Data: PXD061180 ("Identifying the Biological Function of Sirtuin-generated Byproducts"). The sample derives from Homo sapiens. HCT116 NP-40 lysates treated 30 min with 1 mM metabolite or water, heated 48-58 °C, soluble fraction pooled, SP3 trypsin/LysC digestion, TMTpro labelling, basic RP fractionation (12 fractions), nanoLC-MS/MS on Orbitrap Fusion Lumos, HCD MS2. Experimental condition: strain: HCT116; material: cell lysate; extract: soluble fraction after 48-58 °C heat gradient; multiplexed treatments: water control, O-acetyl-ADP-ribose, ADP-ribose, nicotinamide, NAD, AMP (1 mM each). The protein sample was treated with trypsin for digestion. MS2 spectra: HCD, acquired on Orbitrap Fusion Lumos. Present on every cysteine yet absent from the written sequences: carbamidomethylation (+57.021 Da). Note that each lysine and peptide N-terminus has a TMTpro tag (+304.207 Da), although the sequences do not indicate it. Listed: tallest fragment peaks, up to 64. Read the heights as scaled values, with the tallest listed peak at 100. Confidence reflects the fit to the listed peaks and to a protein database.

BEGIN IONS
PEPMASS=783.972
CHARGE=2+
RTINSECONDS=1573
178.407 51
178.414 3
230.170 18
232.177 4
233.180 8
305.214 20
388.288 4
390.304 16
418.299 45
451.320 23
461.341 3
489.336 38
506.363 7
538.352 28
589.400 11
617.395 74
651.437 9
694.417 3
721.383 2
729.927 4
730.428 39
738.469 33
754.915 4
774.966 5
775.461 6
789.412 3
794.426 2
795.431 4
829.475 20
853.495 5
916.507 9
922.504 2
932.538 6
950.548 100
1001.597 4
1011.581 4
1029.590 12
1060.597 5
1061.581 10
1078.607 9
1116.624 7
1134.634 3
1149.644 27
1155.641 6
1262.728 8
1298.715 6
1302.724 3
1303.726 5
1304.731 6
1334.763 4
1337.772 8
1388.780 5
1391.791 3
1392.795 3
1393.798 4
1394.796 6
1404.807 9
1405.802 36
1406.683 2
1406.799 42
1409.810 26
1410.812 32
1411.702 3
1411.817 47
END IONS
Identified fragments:
451.320  y1
538.352  y2
651.437  y3
738.469  y4
853.495  y5
950.548  y6
1078.607  y7
1149.644  y8
418.299  b1
489.336  b2
617.395  b3
829.475  b5
916.507  b6
1029.590  b7
1116.624  b8
932.538  y6-H2O
1060.597  y7-H2O
1061.581  y7-NH3
1011.581  b7-H2O
390.304  a1
461.341  a2
589.400  a3
1001.597  a7
774.966  prec-H2O++
775.461  prec-NH3++
305.214  whole tag
Possible sequences: {"LAQPDSLSK": "99%"}
Monoisotopic mass: 1565.9274 Da
Bonds covered: 8 of 8
Residues whose order the peaks leave open: none